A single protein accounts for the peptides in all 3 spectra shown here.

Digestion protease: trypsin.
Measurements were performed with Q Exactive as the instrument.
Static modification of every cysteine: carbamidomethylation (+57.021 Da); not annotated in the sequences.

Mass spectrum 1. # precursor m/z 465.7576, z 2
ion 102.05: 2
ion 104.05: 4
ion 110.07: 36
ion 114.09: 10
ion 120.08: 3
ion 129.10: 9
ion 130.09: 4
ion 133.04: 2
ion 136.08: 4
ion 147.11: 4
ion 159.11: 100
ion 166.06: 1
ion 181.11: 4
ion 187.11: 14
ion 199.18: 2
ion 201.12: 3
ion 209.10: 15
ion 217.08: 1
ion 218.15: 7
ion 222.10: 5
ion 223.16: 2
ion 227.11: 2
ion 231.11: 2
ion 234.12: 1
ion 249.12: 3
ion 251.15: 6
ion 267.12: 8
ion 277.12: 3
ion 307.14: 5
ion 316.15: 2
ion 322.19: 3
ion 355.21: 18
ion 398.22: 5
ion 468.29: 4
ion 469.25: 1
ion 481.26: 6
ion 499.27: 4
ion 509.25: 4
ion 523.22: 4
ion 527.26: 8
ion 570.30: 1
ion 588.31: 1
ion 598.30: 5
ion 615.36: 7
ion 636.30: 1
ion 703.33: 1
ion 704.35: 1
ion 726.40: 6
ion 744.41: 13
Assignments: a2 = 159.11, imm. H = 110.07, y3 = 355.21, HA internal = 209.10, b2 = 187.11, y6 = 744.41, y1-18 = 129.10, EFLH internal = 527.26, y2 = 218.15, y5 = 615.36, LH internal = 251.15, y6-18 = 726.40, FLH internal = 398.22, y1 = 147.11, y4 = 468.29, HA-28 internal = 181.11, y1-17 = 130.09, EF internal = 277.12, EF-28 internal = 249.12, y2-17 = 201.12, imm. F = 120.08, LHA internal = 322.19, LH-28 internal = 223.16, b3 = 316.15, imm. E = 102.05
Interpretation: SVEFLHAK, 0.99

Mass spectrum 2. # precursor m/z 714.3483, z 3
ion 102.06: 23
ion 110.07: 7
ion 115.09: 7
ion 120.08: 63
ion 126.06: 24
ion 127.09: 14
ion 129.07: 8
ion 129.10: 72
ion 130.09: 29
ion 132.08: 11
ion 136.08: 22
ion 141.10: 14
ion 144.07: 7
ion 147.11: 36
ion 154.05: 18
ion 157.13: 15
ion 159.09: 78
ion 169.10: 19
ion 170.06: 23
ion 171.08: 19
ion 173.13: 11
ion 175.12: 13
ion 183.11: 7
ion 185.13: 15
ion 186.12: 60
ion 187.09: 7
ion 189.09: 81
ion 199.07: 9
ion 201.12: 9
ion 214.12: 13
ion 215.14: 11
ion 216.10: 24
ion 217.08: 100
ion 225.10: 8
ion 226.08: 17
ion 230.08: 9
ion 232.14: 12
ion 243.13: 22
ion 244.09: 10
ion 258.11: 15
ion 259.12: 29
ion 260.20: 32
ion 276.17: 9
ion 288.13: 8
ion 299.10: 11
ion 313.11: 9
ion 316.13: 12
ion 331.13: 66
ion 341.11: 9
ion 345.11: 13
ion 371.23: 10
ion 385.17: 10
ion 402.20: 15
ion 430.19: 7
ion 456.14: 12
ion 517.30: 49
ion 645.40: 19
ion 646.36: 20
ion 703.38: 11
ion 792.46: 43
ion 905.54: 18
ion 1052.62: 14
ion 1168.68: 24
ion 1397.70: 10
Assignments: b2 = 217.08, a2 = 189.09, imm. W = 159.09, y1-18 = 129.10, b3 = 331.13, imm. F = 120.08, KG internal = 186.12, y5 = 517.30, y7 = 792.46, y1 = 147.11, y2 = 260.20, y1-17 = 130.09, imm. E = 102.06, EL internal = 243.13, y6 = 645.40, y8 = 905.54, EN-18 internal = 226.08, a4 = 402.20, GAE internal = 258.11, y9 = 1052.62, NDD internal = 345.11, NV internal = 214.12, WE internal = 316.13, EL-28 internal = 215.14, y3-18 = 371.23, EN internal = 244.09, b3-18 = 313.11, FK internal = 276.17, b2-18 = 199.07, ND internal = 230.08, WE-28 internal = 288.13, GA internal = 129.07, b4 = 430.19
Interpretation: SENVWENDDFIFKGAELK, 0.99

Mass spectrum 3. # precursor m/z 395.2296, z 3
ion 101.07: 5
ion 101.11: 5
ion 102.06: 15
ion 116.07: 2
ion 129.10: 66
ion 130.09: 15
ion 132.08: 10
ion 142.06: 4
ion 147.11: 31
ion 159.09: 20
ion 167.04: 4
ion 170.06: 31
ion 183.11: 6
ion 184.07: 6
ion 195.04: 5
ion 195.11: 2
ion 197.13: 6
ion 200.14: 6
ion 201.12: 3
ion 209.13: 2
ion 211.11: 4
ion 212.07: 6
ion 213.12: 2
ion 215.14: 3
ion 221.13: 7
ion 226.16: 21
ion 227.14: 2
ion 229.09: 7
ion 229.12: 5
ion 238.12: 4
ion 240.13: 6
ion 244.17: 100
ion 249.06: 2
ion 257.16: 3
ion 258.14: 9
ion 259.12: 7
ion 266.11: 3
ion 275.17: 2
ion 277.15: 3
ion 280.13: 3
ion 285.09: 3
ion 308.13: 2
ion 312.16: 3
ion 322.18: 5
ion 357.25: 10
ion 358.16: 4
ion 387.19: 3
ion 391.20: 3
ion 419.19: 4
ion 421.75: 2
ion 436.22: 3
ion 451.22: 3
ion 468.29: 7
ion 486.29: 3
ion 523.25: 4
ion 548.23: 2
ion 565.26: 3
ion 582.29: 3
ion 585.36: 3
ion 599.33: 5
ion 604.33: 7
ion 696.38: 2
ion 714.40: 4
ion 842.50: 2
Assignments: y2 = 244.17, y1-18 = 129.10, y1 = 147.11, y2-18 = 226.16, y1-17 = 130.09, imm. E = 102.06, y3 = 357.25, b2 = 229.09, y4-18 = 468.29, b2-17 = 212.07, imm. K = 101.11, y6 = 714.40, EVE internal = 358.16, b5-17 = 582.29, y5 = 585.36, y4 = 486.29, y7^2 = 421.75, y2-17 = 227.14, y7 = 842.50
Interpretation: NNIKEVEIPK, 0.99

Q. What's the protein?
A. Leucine-rich repeat domain-containing protein (HMPREF9195_01438, A0AA87NLN1, Treponema medium).

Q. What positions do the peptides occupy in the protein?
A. SENVWENDDFIFKGAELK (2-19), NNIKEVEIPK (170-179), SVEFLHAK (180-187).

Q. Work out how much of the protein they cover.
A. Coverage by residue: 36 of 197 (18%).